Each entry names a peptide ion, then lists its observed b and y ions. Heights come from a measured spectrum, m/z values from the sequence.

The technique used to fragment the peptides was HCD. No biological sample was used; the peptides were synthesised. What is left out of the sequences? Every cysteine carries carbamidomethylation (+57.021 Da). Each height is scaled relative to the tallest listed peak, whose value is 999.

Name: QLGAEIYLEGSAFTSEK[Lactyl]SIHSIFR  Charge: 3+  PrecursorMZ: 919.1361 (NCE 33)
(175.119 334) y1
(242.150 91) b2
(299.171 31) b3
(330.185 12) y5(2+)
(370.208 11) b4
(530.301 8) y8(2+)
(638.338 18) y10(2+)
(775.398 999) b7
(948.965 137) b17(2+)
(1017.525 685) b9
(1059.595 8) y8
(1161.579 26) b11
(1379.684 25) b13
(1896.923 13) b17

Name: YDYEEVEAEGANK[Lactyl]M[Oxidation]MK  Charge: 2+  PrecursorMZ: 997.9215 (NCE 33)
(147.113 81) y1
(278.153 101) y2
(279.098 999) b2
(425.189 418) y3
(442.161 323) b3
(571.203 376) b4
(625.305 189) y4
(700.246 341) b5
(739.348 287) y5
(810.385 145) y6
(867.406 679) y7
(996.449 424) y8
(1067.486 714) y9
(1196.529 762) y10
(1295.597 329) y11
(1424.640 174) y12

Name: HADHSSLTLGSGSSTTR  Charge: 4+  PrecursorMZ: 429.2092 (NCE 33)
(175.119 326) y1
(189.111 13) y3(2+)
(209.103 111) b2
(231.098 211) b4(2+)
(232.627 24) y4(2+)
(274.614 202) b5(2+)
(276.143 12) y5(2+)
(276.167 352) y2
(283.800 24) b8(3+)
(318.130 531) b6(2+)
(324.130 135) b3
(348.170 10) y7(2+)
(374.672 408) b7(2+)
(377.214 705) y3
(425.196 656) b8(2+)
(461.189 192) b4
(464.246 999) y4
(481.738 92) b9(2+)
(510.249 193) b10(2+)
(548.221 91) b5
(551.278 496) y5
(553.765 10) b11(2+)
(608.300 443) y6
(635.253 173) b6
(695.332 124) y7
(748.337 177) b7
(752.353 127) y8
(753.363 39) y15(2+)
(849.385 149) b8
(865.437 7) y9
(962.469 26) b9
(1019.490 18) b10

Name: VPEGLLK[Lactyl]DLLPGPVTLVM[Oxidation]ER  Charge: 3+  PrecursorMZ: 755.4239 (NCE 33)
(175.119 215) y1
(197.128 232) b2
(304.162 45) y2
(326.171 31) b3
(383.193 32) b4
(405.242 67) b7(2+)
(451.197 90) y3
(462.755 94) b8(2+)
(480.763 366) y8(2+)
(496.277 134) b5
(509.273 54) y9(2+)
(519.297 35) b9(2+)
(550.265 257) y4
(557.800 666) y10(2+)
(609.361 244) b6
(614.342 36) y11(2+)
(663.349 290) y5
(701.403 122) b13(2+)
(764.397 896) y6
(809.477 133) b7
(863.466 180) y7
(924.504 954) b8
(960.518 266) y8
(1017.540 396) y9
(1037.588 424) b9
(1045.576 25) b19(2+)
(1114.593 999) y10
(1150.672 129) b10

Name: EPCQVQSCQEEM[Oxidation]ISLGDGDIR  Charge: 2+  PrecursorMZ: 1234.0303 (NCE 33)
(175.119 388) y1
(288.203 999) y2
(460.251 336) y4
(632.300 331) y6
(745.384 173) y7
(832.416 508) y8
(945.500 136) y9

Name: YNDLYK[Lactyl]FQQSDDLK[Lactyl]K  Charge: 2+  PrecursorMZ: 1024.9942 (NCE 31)
(147.113 999) y1
(278.114 163) b2
(347.229 238) y2
(393.140 985) b3
(460.313 165) y3
(506.225 409) b4
(517.262 5) y8(2+)
(575.340 274) y4
(669.288 314) b5
(690.367 181) y5
(690.854 14) y10(2+)
(772.386 44) y11(2+)
(777.399 319) y6
(795.341 110) b12(2+)
(828.928 33) y12(2+)
(851.883 34) b13(2+)
(869.404 47) b6
(886.441 86) y13(2+)
(905.457 239) y7
(1033.516 172) y8
(1180.584 721) y9
(1380.701 333) y10
(1474.649 7) b11
(1543.764 176) y11
(1589.675 6) b12

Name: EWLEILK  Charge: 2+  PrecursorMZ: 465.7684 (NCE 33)
(147.113 717) y1
(260.197 901) y2
(308.207 46) y5(2+)
(316.129 69) b2
(373.281 512) y3
(429.213 64) b3
(502.324 822) y4
(558.256 19) b4
(615.408 999) y5
(801.487 41) y6

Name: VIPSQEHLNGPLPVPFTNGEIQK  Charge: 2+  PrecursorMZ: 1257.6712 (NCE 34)
(147.113 117) y1
(213.160 59) b2
(275.171 208) y2
(388.255 225) y3
(517.298 81) y4
(574.320 163) y5
(688.362 154) y6
(789.410 138) y7
(791.405 198) b7
(904.489 191) b8
(936.479 72) y8
(1018.532 121) b9
(1033.531 999) y9
(1075.553 133) b10
(1172.606 52) b11
(1229.652 314) y11
(1285.690 147) b12
(1481.811 123) b14
(1496.811 85) y14
(1610.854 68) y15